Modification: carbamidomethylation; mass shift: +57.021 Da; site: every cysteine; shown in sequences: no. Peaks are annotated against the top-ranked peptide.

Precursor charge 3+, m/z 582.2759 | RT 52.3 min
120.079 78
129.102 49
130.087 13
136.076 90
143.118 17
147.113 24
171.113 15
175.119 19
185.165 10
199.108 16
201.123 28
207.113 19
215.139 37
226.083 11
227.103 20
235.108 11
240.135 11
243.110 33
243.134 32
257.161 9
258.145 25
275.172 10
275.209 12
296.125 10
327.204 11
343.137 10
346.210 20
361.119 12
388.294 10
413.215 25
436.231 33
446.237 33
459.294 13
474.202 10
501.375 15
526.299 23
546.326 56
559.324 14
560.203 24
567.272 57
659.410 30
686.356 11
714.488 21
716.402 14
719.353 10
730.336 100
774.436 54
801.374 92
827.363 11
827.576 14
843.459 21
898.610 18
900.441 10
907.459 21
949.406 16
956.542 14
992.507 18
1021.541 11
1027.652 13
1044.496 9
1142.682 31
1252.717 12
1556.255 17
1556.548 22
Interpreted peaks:
175.119: y1 +R
436.231: y3 +FN
567.272: y4 +M
730.336: y5 +Y
801.374: y6 +A
900.441: y7 +V
1044.496: y9 +GS
343.137: b4
827.363: b10-H2O
240.135: internal LGS-H2O
258.145: internal LGS
120.079: Imm-F
136.076: Imm-Y
Leading candidate: NGGNLGSTGSVAYMFNR (very high, 99%)
Molecular formula: C73H113N23O25S
Theoretical neutral mass: 1743.7999 Da
Precursor error: +3.4 ppm
Explained intensity: 35%
Bonds covered: 8 of 16
From protein: Probable transcriptional regulatory protein FUT82_16160 (yebC, A0A0B7GXH5)
Location: 120-136
Precursor neutral mass: 1743.806 Da

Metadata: The sample: organism: Treponema phagedenis; material: cell pellet. Digest: trypsin. The instrument used was Q Exactive.